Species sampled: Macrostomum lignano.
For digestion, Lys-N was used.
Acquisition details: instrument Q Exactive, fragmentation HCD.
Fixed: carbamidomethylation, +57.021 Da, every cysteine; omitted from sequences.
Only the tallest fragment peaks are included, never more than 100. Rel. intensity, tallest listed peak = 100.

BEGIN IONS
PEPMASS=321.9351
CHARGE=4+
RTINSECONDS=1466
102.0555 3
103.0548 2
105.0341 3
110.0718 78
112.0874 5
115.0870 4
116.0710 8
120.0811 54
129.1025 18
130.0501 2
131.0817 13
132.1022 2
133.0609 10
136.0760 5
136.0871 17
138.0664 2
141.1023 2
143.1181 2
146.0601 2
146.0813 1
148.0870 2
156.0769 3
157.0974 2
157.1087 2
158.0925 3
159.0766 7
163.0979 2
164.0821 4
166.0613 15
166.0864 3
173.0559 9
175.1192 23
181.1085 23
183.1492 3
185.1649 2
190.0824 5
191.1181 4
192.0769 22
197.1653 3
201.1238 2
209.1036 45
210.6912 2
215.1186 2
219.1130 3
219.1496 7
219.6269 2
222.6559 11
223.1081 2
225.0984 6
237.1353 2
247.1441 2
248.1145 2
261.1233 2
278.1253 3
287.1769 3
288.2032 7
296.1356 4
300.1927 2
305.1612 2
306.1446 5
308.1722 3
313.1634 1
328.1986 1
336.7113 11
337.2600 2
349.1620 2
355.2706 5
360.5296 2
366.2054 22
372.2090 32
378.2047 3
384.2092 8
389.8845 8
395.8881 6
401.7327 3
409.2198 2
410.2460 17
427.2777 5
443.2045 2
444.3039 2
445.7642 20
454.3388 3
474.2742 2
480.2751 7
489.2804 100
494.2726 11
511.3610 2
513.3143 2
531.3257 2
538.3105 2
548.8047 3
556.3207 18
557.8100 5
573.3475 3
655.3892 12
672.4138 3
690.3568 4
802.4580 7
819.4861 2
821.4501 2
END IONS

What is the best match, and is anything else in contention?
VAHSAFVERLR (0.99)

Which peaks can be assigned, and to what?
102.06 imm. E
110.07 imm. H
112.09 imm. R-NH3
120.08 imm. F
131.08 internal SA-CO
143.12 a2
157.11 y1-H2O
158.09 y1-NH3
159.08 internal SA
175.12 y1
181.11 internal AH-CO
191.12 internal AF-CO
209.10 internal AH
219.11 internal AF
219.15 internal FV-CO
222.66 y3²⁺
225.10 internal HS
247.14 internal FV
278.13 internal AHS-H2O
287.18 y4²⁺
288.20 y2
296.14 internal AHS
306.14 internal SAF
308.17 b3
328.20 y5-NH3²⁺
336.71 y5²⁺
372.21 y9³⁺
395.89 y10³⁺
401.73 y6-NH3²⁺
410.25 y6²⁺
427.28 y3-NH3
443.20 internal HSAF
444.30 y3
445.76 y7²⁺
480.28 y8-H2O²⁺
489.28 y8²⁺
548.80 y9-H2O²⁺
556.32 y4-NH3
557.81 y9²⁺
573.35 y4
655.39 y5-NH3
672.41 y5
802.46 y6-NH3
819.49 y6

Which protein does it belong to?
HATPase_c domain-containing protein (A0A1I8HGW6), residues 268 to 278 (shared; other genes: 4).